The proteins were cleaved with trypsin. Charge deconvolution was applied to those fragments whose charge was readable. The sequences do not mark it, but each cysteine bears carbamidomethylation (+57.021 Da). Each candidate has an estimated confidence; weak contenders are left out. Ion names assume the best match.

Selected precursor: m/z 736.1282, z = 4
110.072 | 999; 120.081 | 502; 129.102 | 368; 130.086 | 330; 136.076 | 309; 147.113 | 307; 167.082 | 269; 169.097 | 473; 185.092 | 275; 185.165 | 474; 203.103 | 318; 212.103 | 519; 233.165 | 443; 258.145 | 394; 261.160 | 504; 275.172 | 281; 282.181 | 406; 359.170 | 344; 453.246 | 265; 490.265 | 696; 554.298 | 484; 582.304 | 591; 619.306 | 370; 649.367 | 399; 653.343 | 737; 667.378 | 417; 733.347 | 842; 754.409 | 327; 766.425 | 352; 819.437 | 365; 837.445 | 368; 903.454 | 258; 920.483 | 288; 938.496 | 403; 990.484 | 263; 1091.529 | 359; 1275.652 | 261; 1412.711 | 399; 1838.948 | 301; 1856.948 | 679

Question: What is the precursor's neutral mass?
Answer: Mass (neutral) 2940.484 Da, computed as (m/z − 1.00728) × 4.

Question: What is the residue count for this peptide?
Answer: It contains 27 residues.

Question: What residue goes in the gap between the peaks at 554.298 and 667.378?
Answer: The gap comes to 113.080. The residue that fits is leucine or isoleucine (L/I), residue mass 113.084.

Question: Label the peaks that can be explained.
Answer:
mz,ion
110.072,Imm-H
129.102,y1-H2O
130.086,y1-NH3
136.076,Imm-Y
147.113,y1
169.097,internal PA
185.092,b2-H2O
203.103,b2
258.145,y2-NH3
275.172,y2
282.181,internal PAL
453.246,b4
490.265,y4
554.298,b5
582.304,internal PALYH
619.306,y5
649.367,b6-H2O
653.343,internal PALYHA
667.378,b6
733.347,y6
754.409,b7
837.445,b8-H2O
903.454,y8
938.496,b9-H2O
990.484,y9
1091.529,y10
1275.652,y12
1412.711,y13
1838.948,y17-H2O
1856.948,y17

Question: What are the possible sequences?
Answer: TTLHTLSTTEPALYHALTSGLNESQQK 99%

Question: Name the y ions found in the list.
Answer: y1, y2, y4, y5, y6, y8, y9, y10, y12, y13 and y17.

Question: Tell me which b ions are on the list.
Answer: b2, b4, b5, b6 and b7.